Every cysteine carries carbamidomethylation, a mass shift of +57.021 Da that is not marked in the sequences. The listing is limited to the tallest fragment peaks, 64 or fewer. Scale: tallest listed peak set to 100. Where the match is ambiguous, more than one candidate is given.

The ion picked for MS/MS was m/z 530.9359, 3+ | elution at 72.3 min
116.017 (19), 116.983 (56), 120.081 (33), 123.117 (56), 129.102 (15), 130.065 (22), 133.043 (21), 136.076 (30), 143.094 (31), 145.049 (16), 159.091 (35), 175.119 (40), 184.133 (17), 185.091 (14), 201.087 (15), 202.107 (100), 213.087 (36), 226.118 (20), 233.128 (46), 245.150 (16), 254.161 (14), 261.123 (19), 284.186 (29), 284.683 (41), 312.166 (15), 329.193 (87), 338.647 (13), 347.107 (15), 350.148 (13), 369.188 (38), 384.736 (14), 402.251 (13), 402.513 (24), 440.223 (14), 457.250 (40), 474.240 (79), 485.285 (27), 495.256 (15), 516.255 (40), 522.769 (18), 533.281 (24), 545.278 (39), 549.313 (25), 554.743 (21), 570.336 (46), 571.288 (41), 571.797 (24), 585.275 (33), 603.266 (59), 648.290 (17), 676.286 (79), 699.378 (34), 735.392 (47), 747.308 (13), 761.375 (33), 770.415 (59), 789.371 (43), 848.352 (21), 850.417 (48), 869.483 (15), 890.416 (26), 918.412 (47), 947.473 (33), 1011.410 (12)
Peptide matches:
  GSVEYWVAEIQPGR | 99%
Chemical formula: C72H107N19O22; Precursor mass error: +1.3 ppm; Matched intensity: 21%; Observed mass: 1589.786 Da; Order not shown by the fragments: G1-W6, P12-G13
Annotated peaks:
175.12: y1
329.19: y3
457.25: y4
570.34: y5
699.38: y6
770.42: y7
869.48: y8
312.17: y3-NH3
440.22: y4-NH3
226.12: b3-H2O
136.08: imm(Y)
159.09: imm(W)
Further peaks fit a co-eluting peptide: IPDWFLNR (2+), giving y4 549.31, y5 735.39, y6 850.42, y7 947.47

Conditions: The sample was digested using trypsin. The spectra come from Q Exactive HF-X, and fragmentation was by HCD.